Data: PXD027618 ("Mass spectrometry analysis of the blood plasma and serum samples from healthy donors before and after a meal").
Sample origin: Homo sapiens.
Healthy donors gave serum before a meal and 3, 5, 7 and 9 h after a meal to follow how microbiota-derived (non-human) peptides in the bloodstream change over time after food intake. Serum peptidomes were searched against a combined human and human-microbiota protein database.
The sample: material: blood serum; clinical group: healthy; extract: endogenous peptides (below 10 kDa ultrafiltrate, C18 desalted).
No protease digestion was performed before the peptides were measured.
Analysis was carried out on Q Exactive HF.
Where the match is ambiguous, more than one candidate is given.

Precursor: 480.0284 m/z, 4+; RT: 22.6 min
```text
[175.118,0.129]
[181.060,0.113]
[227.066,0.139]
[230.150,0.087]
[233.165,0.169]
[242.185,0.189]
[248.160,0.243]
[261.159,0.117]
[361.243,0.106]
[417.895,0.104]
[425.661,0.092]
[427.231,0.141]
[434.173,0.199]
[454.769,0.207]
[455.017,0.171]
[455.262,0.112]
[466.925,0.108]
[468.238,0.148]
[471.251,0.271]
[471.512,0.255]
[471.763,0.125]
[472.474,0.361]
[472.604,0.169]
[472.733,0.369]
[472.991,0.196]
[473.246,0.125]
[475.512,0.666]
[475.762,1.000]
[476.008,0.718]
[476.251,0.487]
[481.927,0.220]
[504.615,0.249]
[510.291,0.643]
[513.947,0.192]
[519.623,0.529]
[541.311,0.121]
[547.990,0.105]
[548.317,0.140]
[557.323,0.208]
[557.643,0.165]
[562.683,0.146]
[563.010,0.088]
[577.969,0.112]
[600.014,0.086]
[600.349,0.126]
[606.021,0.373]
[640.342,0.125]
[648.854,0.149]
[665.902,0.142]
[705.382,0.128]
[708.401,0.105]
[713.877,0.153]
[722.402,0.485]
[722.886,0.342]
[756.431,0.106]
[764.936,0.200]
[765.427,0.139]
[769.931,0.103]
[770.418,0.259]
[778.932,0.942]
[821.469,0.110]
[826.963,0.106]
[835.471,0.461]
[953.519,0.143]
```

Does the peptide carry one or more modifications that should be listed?
Yes, list cyclisation to pyroglutamate on the N-terminus.

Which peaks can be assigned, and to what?
248.160 = y2 +KT | 361.243 = y3 +I | 227.066 = b2 +[-17.0265]-QD | 953.519 = b9 | 541.311 = b10++ +K | 648.854 = b12++ +SQ | 481.927 = b13+++ +F | 778.932 = b14++ +L | 519.623 = b14+++ | 835.471 = b15++ +I | 557.323 = b15+++ | 600.014 = b16+++ +K | 230.150 = y2-H2O | 640.342 = b12-NH3++ | 713.877 = b13-NH3++ | 769.931 = b14-H2O++ | 770.418 = b14-NH3++ | 826.963 = b15-NH3++ | 476.251 = internal-SQFL | 600.349 = b16+++ M+1

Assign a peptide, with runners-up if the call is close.
  [-17.0265]-QDGGKSRLKKSQFLIKT 0.99

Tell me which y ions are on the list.
y2 and y3.

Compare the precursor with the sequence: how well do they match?
Against the calculated m/z of 480.0284, the error is +0.1 ppm.

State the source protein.
Coagulation factor V (F5, P12259), residues 1013 to 1029.

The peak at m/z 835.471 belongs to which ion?
What appears at m/z 835.471 is b15++, namely the first 15 residues (QDGGKSRLKKSQFLI), charge 2+.